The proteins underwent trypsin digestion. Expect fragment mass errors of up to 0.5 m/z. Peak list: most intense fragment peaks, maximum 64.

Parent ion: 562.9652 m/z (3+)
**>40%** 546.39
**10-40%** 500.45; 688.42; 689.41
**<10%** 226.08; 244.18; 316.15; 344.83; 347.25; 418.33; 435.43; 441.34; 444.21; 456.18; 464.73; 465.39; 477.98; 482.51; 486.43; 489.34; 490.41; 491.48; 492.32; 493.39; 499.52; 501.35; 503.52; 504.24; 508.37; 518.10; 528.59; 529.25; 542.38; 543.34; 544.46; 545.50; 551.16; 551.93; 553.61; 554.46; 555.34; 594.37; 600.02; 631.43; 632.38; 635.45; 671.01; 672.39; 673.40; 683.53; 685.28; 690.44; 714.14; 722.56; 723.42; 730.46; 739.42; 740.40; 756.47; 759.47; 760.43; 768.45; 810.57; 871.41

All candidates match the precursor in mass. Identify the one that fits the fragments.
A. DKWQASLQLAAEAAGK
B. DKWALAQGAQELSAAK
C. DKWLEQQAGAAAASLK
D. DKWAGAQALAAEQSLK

Selected: C, DKWLEQQAGAAAASLK. How many b and y ions match? 6 for A, 7 for B, 21 for C and 8 for D.

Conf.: confident, 99%
Assigned peaks: b2 244.18, y3 347.25, y4 418.33, y5 489.34, y5 13C 490.41, b8^2 500.45, y11^2 508.37, y7 631.43, y7 13C 632.38, b12^2 635.45, b13^2 671.01, b5 672.39, b5 13C 673.40, y8 688.42, y8 13C 689.41, y14^2 722.56, y9 759.47, y9 13C 760.43